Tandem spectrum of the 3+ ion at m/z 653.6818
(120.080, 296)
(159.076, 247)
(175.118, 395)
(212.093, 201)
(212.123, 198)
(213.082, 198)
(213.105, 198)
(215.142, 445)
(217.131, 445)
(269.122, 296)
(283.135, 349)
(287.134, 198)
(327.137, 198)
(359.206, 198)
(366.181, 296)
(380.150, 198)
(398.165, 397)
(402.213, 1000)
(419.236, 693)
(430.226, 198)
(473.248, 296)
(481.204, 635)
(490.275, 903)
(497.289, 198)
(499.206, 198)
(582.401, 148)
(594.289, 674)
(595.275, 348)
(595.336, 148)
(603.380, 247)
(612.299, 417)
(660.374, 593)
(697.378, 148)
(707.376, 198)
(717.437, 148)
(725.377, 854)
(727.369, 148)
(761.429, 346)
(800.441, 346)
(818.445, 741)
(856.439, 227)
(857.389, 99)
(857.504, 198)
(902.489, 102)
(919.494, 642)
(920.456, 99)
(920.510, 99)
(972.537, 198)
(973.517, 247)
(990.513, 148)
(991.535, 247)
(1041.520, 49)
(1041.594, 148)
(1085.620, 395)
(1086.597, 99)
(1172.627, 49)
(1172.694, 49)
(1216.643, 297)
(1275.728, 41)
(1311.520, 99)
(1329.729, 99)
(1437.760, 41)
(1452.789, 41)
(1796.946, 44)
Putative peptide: DPNATIIMLATGTGIAPFR
Estimated probability: 99%
Monoisotopic mass: 1958.0295 Da; Mass error: -3.0 ppm; Matched intensity: 78%; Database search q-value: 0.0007; Source protein: Ferredoxin--NADP reductase, chloroplastic (COLO4_26135, A0A1R3HYF5); Residues: 209-227; Measured neutral mass: 1958.024 Da; Residues the ladder does not order: D1-P2, G14-I15, P17-F18
Explained peaks:
  402.213 y3-NH3+
  490.275 y4+
  725.377 b7+
  818.445 y8+
  419.236 y3+
  594.289 b6-H2O+
  919.494 y9+
  481.204 b5-H2O+
  660.374 y6+
  215.142 internal-TI
  612.299 b6+
  398.165 b4+
  175.118 y1+
  1085.620 y11-H2O+
  283.135 internal-PNA
  595.275 b6-NH3+
  761.429 y7+
  800.441 y8-H2O+
  1216.643 y12-H2O+
  120.080 F immonium
  269.122 internal-NAT-H2O
  473.248 y4-NH3+
  159.076 internal-TG
  973.517 y10-NH3+
  856.439 b8+
  327.137 b3+
  707.376 b7-H2O+
  213.082 b2+
  287.134 internal-NAT
  380.150 b4-H2O+
  499.206 b5+
  972.537 y10-H2O+
  697.378 a7+
  990.513 y10+
  902.489 y9-NH3+
  920.510 y9+ M+1
  1086.597 y11-NH3+
  1329.729 y13-H2O+

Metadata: The biological material was derived from Corchorus olitorius. ECM proteins extracted with CaCl2 buffer from seedlings, acetone washed, trypsin digested, iTRAQ 4-plex labelled, pooled, SCX fractionated into 8 fractions, nanoLC-MS/MS on TripleTOF 6600 in IDA mode. Sample details: run type: fraction series; material: seedling extracellular matrix; extract: CaCl2-extracted cell wall proteins; itraq mix: uninfected control (114), Macrophomina phaseolina infected 24 h (115), 48 h (116), 96 h (117); fraction: SCX fraction 8. Digestion: trypsin. For these measurements the instrument was TripleTOF 6600.